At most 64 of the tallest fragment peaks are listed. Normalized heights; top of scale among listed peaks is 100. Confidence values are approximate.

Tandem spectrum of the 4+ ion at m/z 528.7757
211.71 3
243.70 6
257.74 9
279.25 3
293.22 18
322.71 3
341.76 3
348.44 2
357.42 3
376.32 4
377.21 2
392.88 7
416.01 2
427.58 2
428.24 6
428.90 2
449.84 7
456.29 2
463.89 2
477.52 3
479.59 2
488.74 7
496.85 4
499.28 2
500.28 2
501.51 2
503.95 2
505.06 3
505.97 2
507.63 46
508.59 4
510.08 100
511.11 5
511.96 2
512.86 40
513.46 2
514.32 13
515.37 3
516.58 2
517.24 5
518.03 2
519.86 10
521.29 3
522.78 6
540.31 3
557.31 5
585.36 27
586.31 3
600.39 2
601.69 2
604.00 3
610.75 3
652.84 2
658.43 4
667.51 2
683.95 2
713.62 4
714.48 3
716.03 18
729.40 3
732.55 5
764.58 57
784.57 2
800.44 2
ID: [+229.1629]-M[+15.9949]HAPPINM[+15.9949]ESVHMK[+229.1629] (confidence 95%)
Modifications: a TMT 6/10/11-plex tag on the N-terminus, oxidation on M1, oxidation on M8 and a TMT 6/10/11-plex tag on K14
Chemical formula: C85[13C]8H152N22[15N]2O25S3
Calculated monoisotopic mass: 2111.0732 Da
Cleavages seen: 5 of 13
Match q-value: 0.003
Marked peaks: 257.74 [b2++], 293.22 [b3++], 376.32 [y1], 507.63 [y2], 508.59 [y2 M+1], 510.08 [y11+++], 514.32 [b2], 515.37 [b2 M+1], 557.31 [a3], 585.36 [b3], 586.31 [b3 M+1], 716.03 [y10++], 764.58 [y11++]

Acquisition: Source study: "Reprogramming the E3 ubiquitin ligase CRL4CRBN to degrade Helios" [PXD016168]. Sample species: Homo sapiens. Sample conditions: run type: fraction series; strain: Jurkat; material: cells; health: T-cell acute lymphoblastic leukemia cell line; time: 4 hours; tmt channels: vehicle (DMSO) x3, ALV1 1 µM, ALV2 1 µM; fraction: 14. Enzyme used for proteolysis: trypsin. Spectra were recorded on Orbitrap Fusion Lumos using CID fragmentation. The fragment scans are low resolution (about ±0.5 m/z).